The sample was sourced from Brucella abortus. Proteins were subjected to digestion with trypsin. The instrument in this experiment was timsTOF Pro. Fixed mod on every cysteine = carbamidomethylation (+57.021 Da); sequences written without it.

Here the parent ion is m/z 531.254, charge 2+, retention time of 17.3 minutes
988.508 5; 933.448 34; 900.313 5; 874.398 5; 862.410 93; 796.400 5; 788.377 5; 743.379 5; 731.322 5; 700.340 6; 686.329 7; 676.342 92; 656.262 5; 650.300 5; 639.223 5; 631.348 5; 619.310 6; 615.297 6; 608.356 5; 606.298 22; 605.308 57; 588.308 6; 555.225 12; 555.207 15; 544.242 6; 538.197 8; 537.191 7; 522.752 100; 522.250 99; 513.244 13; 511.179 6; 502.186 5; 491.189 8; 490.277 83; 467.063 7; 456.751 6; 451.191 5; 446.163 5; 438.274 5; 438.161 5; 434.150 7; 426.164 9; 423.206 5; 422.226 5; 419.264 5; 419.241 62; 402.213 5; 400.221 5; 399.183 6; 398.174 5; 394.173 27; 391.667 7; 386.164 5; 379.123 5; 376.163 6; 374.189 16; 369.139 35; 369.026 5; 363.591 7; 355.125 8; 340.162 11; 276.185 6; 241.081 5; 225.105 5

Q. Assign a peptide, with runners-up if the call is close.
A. QAGEADAPFR - 99%

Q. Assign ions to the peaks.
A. {"b4-NH3": 369.139, "b4": 386.164, "y3-NH3": 402.213, "y3": 419.241, "y4": 490.277, "parent-H2O²⁺": 522.250, "parent-H2O²⁺ iso1": 522.752, "b6-NH3": 555.207, "y5": 605.308, "y6": 676.342, "y8": 862.410, "y9": 933.448}

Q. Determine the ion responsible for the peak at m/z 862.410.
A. m/z: 862.410 | Ion: y8 | Description: the last 8 residues (GEADAPFR), charge 1+

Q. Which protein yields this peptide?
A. 2,3-dihydro-2,3-dihydroxybenzoate dehydrogenase (entA, F8WJT0), residues 48 to 57.

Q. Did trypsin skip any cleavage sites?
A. None present.

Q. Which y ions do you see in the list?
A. y3, y4, y5, y6, y8 and y9.